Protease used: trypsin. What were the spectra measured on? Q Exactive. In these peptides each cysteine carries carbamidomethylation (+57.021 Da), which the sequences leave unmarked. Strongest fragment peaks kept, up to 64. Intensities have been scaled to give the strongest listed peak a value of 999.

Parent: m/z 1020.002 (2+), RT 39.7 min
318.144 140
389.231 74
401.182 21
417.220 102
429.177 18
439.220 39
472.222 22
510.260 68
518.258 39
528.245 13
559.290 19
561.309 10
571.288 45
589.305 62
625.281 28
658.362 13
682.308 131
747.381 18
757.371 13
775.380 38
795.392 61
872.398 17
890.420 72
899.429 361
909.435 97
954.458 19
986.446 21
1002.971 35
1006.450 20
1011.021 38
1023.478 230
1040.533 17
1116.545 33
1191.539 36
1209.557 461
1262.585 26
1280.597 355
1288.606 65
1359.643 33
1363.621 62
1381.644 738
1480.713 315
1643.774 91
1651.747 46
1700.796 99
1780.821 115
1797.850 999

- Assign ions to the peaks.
  439.220 y3 +YEK; 510.260 y4 +A; 625.281 y5 +D; 682.308 y6 +G; 795.392 y7 +L; 909.435 y8 +N; 1023.478 y9 +N; 1209.557 y10 +W; 1280.597 y11 +A; 1381.644 y12 +T; 1480.713 y13 +V; 1643.774 y14 +Y; 1700.796 y15 +G; 1797.850 y16 +P; 899.429 y16^2; 559.290 b5; 658.362 b6 +V; 1006.450 y9-17; 1191.539 y10-18; 1262.585 y11-18; 1780.821 y16-17; 890.420 y16-18^2; 954.458 y17-18^2; 318.144 internal PGY

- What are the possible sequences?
  #1 LQPGYVTAWNNLGDAYEK, probability 99%

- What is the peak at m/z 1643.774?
  m/z 1643.774 represents y14, namely the last 14 residues (YVTAWNNLGDAYEK), charge 1+.

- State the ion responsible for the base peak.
  Ion y16 is the peak at m/z 1797.850: the last 16 residues (PGYVTAWNNLGDAYEK), charge 1+.

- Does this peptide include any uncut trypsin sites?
  None present.